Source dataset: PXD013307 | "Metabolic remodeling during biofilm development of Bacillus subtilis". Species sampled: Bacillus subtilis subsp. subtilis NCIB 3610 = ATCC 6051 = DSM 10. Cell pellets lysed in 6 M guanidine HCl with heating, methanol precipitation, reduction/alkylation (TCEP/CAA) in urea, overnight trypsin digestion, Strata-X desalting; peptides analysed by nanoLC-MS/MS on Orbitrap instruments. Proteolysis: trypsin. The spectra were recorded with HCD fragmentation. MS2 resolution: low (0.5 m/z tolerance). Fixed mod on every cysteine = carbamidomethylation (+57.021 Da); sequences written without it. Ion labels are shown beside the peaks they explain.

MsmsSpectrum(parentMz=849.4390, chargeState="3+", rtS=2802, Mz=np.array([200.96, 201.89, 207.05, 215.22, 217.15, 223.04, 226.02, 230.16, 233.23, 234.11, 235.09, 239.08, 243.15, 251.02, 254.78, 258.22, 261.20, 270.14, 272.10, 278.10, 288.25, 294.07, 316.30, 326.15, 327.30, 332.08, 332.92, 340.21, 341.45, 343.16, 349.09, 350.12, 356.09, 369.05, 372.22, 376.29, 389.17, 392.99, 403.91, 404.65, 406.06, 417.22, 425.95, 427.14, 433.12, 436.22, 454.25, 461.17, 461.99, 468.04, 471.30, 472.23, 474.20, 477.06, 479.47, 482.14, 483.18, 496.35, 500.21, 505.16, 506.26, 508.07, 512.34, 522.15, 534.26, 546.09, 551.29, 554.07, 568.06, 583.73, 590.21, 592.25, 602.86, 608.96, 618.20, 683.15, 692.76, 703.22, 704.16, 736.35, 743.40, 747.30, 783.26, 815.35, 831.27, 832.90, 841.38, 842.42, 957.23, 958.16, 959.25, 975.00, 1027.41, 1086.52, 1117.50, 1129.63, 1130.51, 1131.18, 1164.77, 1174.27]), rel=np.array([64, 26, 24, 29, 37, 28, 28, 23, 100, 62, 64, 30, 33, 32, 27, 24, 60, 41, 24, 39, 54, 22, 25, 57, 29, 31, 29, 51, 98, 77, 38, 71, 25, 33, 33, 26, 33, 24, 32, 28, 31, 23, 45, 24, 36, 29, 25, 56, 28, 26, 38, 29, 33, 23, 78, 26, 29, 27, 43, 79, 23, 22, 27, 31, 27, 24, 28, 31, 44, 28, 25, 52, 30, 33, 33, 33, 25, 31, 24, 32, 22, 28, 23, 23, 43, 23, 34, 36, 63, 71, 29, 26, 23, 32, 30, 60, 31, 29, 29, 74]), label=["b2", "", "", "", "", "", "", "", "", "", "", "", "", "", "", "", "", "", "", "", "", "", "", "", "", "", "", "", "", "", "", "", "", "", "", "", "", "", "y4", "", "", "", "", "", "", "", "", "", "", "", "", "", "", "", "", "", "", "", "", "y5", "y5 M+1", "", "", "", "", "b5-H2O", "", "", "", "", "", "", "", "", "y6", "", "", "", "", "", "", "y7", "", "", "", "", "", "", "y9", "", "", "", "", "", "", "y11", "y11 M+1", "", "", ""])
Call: TVSYIEAHGTGTSLGDPIEITGLSK [probable, 90%]
Modifications: none
Precursor mass error: +1.6 ppm
Share of listed intensity explained: 12%
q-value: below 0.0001
Protein: Polyketide synthase PksL (pksL, Q05470)
Protein positions: 2231-2255
Taxon: Bacillus subtilis